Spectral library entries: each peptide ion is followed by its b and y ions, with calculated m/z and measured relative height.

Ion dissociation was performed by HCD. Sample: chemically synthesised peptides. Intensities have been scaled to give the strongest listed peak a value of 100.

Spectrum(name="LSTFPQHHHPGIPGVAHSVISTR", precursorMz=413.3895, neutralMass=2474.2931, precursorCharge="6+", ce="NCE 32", productMz=np.array([175.1190,182.1030,201.1234,276.1666,302.1711,363.1987,375.2121,400.2247,413.8721,435.7432,476.2827,513.7881,543.2674,562.3146,575.3511,605.3130,620.3045,662.3832,676.8466,753.8837,799.4421,803.4178,838.9364,948.4686]), y=np.array([25,3,13,24,2,100,1,8,2,5,9,4,3,9,4,2,14,16,6,2,4,1,2,1]), annotation=["y1","y3++","b2","y2","b3","y3","y11+++","y7++","b11+++","y8++","y4","y10++","b9++","y11++","y5","b17+++","b11++","y6","b12++","b14++","y7","b15++","b16++","b8"])

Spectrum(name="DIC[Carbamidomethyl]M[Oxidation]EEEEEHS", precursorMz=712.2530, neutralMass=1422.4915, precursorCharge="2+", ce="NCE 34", productMz=np.array([106.0499,229.1183,243.1088,372.1514,389.1489,501.1940,518.1822,536.1843,598.1975,630.2366,654.7396,659.7318,665.2269,759.2792,888.3218,1035.3572,1195.3878]), y=np.array([2,50,100,32,40,31,7,6,78,40,2,2,3,44,65,29,20]), annotation=["y1","b2","y2","y3","b3","y4","y8++","b4","y9++","y5","y10++","b10++","b5","y6","y7","y8","y9"])

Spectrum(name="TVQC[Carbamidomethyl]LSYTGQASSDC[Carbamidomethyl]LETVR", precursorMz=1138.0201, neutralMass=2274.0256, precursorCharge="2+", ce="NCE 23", productMz=np.array([175.1190,274.1874,375.2350,504.2776,602.2966,689.3287,852.3920,953.4397,973.9327,979.4513,1037.9620,1066.4834,1138.5198,1209.5569,1265.5791,1322.6005,1423.6482,1586.7115]), y=np.array([3,1,3,1,2,1,1,2,1,1,7,4,100,3,3,6,4,1]), annotation=["y1","y2","y3","y4","b5","b6","b7","b8","y17++","y8","y18++","y9","b10","b11","y11","y12","y13","y14"])

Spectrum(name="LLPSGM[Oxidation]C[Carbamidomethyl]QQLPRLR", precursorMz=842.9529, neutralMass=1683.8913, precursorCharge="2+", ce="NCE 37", productMz=np.array([175.1190,227.1754,288.2030,455.7827,535.7980,541.3569,654.4410,729.8688]), y=np.array([100,29,16,12,19,26,15,30]), annotation=["y1","b2","y2","y7++","y8++","y4","y5","y12++"])